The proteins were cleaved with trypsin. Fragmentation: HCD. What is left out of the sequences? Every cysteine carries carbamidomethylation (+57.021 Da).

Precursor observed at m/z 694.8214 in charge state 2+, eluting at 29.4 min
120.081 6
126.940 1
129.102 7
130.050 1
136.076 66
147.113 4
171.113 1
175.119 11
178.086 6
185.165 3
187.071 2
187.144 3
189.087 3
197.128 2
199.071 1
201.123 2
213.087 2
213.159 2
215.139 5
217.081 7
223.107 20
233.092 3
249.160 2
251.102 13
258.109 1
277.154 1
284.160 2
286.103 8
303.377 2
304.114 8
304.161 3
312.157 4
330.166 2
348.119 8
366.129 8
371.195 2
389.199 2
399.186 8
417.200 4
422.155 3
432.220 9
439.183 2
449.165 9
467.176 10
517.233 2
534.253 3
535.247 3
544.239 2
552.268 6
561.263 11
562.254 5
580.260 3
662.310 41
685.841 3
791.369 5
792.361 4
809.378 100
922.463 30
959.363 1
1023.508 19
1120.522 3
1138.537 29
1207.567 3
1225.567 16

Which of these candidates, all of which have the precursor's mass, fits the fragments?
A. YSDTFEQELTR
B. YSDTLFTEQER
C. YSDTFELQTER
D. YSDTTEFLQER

Selected: B, YSDTLFTEQER.

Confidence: very high
Marked peaks: 120.08 = F immonium, 136.08 = Y immonium, 175.12 = y1, 187.14 = int(TL-CO), 189.09 = int(DT-CO), 197.13 = int(TL-H2O), 199.07 = int(DT-H2O), 215.14 = int(TL), 217.08 = int(DT), 223.11 = a2, 233.09 = b2-H2O, 251.10 = b2, 258.11 = int(EQ), 286.10 = int(SDT-H2O), 304.11 = int(SDT), 304.16 = y2, 312.16 = int(DTL-H2O), 330.17 = int(DTL), 348.12 = b3-H2O, 366.13 = b3, 417.20 = int(SDTL), 432.22 = y3, 439.18 = a4, 449.17 = b4-H2O, 467.18 = b4, 544.24 = y4-NH3, 552.27 = a5, 561.26 = y4, 562.25 = b5-H2O, 580.26 = b5, 662.31 = y5, 791.37 = y6-H2O, 809.38 = y6, 922.46 = y7, 1023.51 = y8, 1120.52 = y9-H2O, 1138.54 = y9, 1207.57 = y10-H2O, 1225.57 = y10